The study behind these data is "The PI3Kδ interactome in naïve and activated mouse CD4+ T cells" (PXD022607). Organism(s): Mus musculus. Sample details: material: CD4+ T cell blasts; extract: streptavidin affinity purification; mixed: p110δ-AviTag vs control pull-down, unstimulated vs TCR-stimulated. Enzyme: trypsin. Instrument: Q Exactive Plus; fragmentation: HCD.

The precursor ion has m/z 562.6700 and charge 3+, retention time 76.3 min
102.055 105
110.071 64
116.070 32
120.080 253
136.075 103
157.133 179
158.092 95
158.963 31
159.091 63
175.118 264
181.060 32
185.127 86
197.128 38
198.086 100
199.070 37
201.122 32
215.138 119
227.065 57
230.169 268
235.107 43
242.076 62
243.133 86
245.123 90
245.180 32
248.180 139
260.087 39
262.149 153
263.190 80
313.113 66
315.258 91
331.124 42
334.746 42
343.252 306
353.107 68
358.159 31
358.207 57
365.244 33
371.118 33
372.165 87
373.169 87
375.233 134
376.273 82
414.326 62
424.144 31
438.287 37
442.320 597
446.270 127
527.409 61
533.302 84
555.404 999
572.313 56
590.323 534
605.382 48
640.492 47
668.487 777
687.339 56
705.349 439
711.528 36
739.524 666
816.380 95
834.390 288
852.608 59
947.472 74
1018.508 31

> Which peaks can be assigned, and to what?
175.118 (y1 +R); 262.149 (y2 +S); 375.233 (y3 +L); 446.270 (y4 +A); 533.302 (y5 +S); 590.323 (y6 +G); 705.349 (y7 +D); 834.390 (y8 +E); 947.472 (y9 +L); 1018.508 (y10 +A); 343.252 (b1 +[TMT6plex]-L); 442.320 (b2 +V); 555.404 (b3 +L); 668.487 (b4 +L); 739.524 (b5 +A); 852.608 (b6 +L); 158.092 (y1-NH3); 245.123 (y2-NH3); 358.207 (y3-NH3); 572.313 (y6-H2O); 687.339 (y7-H2O); 816.380 (y8-H2O); 315.258 (a1); 414.326 (a2); 527.409 (a3); 640.492 (a4); 711.528 (a5); 157.133 (int LA-CO); 185.127 (int LA); 201.122 (int LS); 215.138 (int LE-CO); 242.076 (int DGS-H2O); 243.133 (int LE); 260.087 (int DGS); 331.124 (int DGSA); 358.159 (int LED); 102.055 (imm E); 230.169 (tag ion)

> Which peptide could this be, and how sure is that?
[TMT6plex]-LVLLALEDGSALSR - firm, 99%

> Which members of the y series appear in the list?
y1, y2, y3, y4, y5, y6, y7, y8, y9 and y10.

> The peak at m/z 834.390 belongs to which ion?
The ion at m/z 834.390 is y8, corresponding to the last 8 residues (EDGSALSR), charge 1+.